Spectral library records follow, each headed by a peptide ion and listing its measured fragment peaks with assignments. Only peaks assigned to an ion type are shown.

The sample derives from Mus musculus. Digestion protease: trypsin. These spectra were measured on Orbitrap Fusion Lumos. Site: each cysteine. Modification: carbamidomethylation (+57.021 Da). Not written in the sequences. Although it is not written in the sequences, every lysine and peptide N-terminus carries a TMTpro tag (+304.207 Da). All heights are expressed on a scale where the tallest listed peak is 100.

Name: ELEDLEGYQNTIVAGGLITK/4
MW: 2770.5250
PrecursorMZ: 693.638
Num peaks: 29
136.075 26 immonium Y
215.138 5 int TI
216.097 6 int NT
243.108 4 int QN
305.214 10 intact tag
326.145 6 int QNT-H2O
344.156 4 int QNT
434.256 15 b(1)
451.319 77 y(1)
547.340 14 b(2)
552.367 100 y(2)
630.392 5 y(10)-NH3 2+
665.451 24 y(3)
676.383 15 b(3)
773.399 4 b(4)-H2O
791.409 92 b(4)
892.577 9 y(6)
904.494 33 b(5)
963.614 9 y(7)
1033.536 35 b(6)
1062.682 6 y(8)
1090.557 45 b(7)
1225.626 4 a(8)
1253.620 24 b(8)
1381.678 10 b(9)
1495.720 5 b(10)
1578.759 25 b(11)-H2O
1596.770 19 b(11)
1691.837 4 b(12)-H2O
Probability correct: 99%

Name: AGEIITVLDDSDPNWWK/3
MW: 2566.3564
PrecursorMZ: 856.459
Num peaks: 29
159.091 13 immonium W
173.128 9 int TV-CO
183.112 5 int TV-H2O
184.108 6 int PN-CO
197.128 12 int IT-H2O
201.123 8 int TV
212.102 28 int PN
213.086 5 int DP
215.139 5 int IT
229.118 6 int LD
305.214 30 intact tag
344.144 6 int LDD
348.256 5 a(1)
376.250 12 b(1)
398.182 7 int PNW
433.272 5 b(2)
451.319 100 y(1)
534.319 5 a(3)
562.315 63 b(3)
637.398 50 y(2)
647.404 6 a(4)
675.398 85 b(4)
788.482 36 b(5)
823.477 20 y(3)
871.518 55 b(6)-H2O
889.530 21 b(6)
970.587 10 b(7)-H2O
988.600 7 b(7)
1034.572 19 y(5)
Probability correct: 99%